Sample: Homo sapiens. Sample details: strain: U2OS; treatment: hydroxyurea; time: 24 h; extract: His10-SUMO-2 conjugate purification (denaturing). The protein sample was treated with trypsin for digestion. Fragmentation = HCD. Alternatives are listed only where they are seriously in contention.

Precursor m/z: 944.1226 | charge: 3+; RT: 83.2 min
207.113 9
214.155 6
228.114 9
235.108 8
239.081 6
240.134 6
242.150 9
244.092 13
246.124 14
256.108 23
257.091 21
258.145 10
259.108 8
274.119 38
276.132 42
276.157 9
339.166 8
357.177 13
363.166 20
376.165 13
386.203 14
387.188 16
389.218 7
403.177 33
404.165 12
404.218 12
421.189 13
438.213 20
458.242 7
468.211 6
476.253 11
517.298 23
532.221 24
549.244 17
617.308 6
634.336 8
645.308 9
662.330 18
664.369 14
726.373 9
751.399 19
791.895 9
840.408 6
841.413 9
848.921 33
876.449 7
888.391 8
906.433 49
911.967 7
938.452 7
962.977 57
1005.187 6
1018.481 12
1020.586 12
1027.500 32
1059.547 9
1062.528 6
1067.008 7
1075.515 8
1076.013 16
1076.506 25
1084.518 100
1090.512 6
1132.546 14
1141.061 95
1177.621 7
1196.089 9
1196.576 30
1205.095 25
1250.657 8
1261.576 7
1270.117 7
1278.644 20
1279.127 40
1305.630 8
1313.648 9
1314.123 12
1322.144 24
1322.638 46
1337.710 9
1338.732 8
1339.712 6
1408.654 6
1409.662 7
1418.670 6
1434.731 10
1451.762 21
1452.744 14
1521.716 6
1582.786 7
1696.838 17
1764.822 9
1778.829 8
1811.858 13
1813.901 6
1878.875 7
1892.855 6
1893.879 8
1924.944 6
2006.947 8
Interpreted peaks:
m/z 276.157: y2
m/z 404.218: y3
m/z 517.298: y4
m/z 664.369: y5
m/z 751.399: y6
m/z 1020.586: y8
m/z 1250.657: y10
m/z 1337.710: y11
m/z 1451.762: y12
m/z 726.373: y12^2
m/z 1582.786: y13
m/z 791.895: y13^2
m/z 1696.838: y14
m/z 848.921: y14^2
m/z 1811.858: y15
m/z 906.433: y15^2
m/z 1924.944: y16
m/z 962.977: y16^2
m/z 1027.500: y17^2
m/z 1084.518: y18^2
m/z 1141.061: y19^2
m/z 1205.095: y20^2
m/z 1278.644: y21^2
m/z 1322.144: y22^2
m/z 274.119: b2
m/z 421.189: b3
m/z 549.244: b4
m/z 662.330: b5
m/z 258.145: y2-H2O
m/z 386.203: y3-H2O
m/z 387.188: y3-NH3
m/z 1434.731: y12-NH3
m/z 840.408: y14-NH3^2
m/z 1075.515: y18-H2O^2
m/z 1076.013: y18-NH3^2
m/z 1132.546: y19-NH3^2
m/z 1196.089: y20-H2O^2
m/z 1196.576: y20-NH3^2
m/z 1270.117: y21-NH3^2
m/z 1313.648: y22-NH3^2
m/z 256.108: b2-H2O
m/z 403.177: b3-H2O
m/z 532.221: b4-NH3
m/z 645.308: b5-NH3
m/z 888.391: b7-NH3
m/z 246.124: a2
m/z 634.336: a5
m/z 207.113: int SF-CO
m/z 214.155: int QL-CO
m/z 235.108: int SF
m/z 242.150: int QL
m/z 244.092: int NE
m/z 276.132: int FQ
m/z 339.166: int LNE-H2O
m/z 357.177: int LNE
m/z 363.166: int SFQ
m/z 389.218: int FQL
m/z 476.253: int SFQL
m/z 1076.506: y18-NH3^2 iso1
m/z 1322.638: y22^2 iso1
ID: WSFQLNELDNMNSTERISFLQEK at M+1 (high)
PTMs: none; Calculated monoisotopic mass: 2828.3439 Da; Intensity explained: 76%; Backbone bonds with an ion: 19 of 22; Source protein: AT-rich interactive domain-containing protein 4A (ARID4A, P29374); Protein positions: 1170-1192; Protein's organism: Homo sapiens; Residues whose order the peaks leave open: T14-E15, R16-I17, E22-K23